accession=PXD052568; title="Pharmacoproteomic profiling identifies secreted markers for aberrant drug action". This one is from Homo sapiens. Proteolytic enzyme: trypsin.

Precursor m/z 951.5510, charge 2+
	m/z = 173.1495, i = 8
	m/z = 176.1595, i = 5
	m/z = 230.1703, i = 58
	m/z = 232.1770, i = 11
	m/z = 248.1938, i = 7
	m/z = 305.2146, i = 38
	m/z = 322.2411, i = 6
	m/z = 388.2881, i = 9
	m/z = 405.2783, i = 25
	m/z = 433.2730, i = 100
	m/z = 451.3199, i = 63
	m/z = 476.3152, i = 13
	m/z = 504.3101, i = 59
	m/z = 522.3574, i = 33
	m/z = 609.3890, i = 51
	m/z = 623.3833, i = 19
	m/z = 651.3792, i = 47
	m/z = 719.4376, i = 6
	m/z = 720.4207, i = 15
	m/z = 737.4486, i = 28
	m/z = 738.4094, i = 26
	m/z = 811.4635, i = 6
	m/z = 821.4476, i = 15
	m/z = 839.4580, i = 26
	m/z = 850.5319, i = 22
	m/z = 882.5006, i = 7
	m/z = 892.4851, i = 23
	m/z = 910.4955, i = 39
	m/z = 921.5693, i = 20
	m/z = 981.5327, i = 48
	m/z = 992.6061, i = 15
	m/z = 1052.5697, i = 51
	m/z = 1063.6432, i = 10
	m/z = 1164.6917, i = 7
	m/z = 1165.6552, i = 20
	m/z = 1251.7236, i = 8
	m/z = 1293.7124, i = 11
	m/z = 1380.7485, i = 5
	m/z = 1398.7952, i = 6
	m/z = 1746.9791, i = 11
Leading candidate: [TMTpro]-QAFSTAAALQSAK[TMTpro] (confidence 0.99)
Modified residues: a TMTpro tag on the N-terminus and a TMTpro tag on K13
Molecular formula: C72[13C]14H142N18[15N]4O25
Theoretical neutral mass: 1901.0868 Da
Precursor error: +0.4 ppm
Bonds covered: 12 of 12
Organism: Homo sapiens
Observed mass: 1901.087 Da
Fragment assignments: whole tag 305.2146, a(1) 405.2783, b(1) 433.2730, y(1) 451.3199, a(2) 476.3152, b(2) 504.3101, y(2) 522.3574, y(3) 609.3890, a(3) 623.3833, b(3) 651.3792, y(4)-H2O 719.4376, y(4)-NH3 720.4207, y(4) 737.4486, b(4) 738.4094, a(5) 811.4635, b(5)-H2O 821.4476, b(5) 839.4580, y(5) 850.5319, a(6) 882.5006, b(6)-H2O 892.4851, b(6) 910.4955, y(6) 921.5693, b(7) 981.5327, y(7) 992.6061, b(8) 1052.5697, y(8) 1063.6432, y(9) 1164.6917, b(9) 1165.6552, y(10) 1251.7236, b(10) 1293.7124, b(11) 1380.7485, y(11) 1398.7952